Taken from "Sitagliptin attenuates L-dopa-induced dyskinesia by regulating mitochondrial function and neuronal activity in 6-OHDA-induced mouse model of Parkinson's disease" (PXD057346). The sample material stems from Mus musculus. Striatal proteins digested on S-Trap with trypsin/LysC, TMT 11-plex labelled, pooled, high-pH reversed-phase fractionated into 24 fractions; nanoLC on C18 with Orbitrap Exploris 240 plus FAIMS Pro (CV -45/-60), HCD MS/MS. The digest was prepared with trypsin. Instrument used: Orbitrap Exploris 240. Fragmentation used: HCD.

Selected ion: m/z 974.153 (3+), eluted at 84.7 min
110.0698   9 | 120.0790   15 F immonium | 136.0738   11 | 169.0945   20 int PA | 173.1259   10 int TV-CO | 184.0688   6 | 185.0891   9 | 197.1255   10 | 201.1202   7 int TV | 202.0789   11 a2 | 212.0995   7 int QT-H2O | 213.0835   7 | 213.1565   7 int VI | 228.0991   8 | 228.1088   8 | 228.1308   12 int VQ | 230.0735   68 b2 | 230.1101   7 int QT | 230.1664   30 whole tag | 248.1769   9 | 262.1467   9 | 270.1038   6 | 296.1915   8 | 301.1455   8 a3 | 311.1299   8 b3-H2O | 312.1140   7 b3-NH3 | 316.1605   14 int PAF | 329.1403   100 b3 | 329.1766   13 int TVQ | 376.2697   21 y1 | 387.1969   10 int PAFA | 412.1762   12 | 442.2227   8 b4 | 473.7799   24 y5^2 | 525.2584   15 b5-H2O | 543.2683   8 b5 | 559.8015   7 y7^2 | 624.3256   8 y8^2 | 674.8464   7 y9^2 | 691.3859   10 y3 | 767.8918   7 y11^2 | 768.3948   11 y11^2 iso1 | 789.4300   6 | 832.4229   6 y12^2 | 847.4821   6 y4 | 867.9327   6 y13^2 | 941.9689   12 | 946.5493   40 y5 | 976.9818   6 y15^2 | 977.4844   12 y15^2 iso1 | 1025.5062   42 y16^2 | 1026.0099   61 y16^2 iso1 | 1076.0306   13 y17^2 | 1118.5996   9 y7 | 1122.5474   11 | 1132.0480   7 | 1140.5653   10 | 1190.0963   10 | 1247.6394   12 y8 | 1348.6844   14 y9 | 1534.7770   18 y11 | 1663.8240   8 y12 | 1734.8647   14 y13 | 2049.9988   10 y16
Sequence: NDVITVQTPAFAESVTEGDVRWEK[+229.1629]
P(correct): 99%
Mods: a TMT 6/10/11-plex tag on K24 | Formula: C126[13C]4H203N32[15N]O43 | Calculated monoisotopic mass: 2919.4817 Da | Intensity explained: 82% | Bonds covered: 17 of 23 | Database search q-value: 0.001 | Residues whose order the peaks leave open: N1-D2, V6-Q7, A10-F11, S14-V15, G18-D19, W22-E23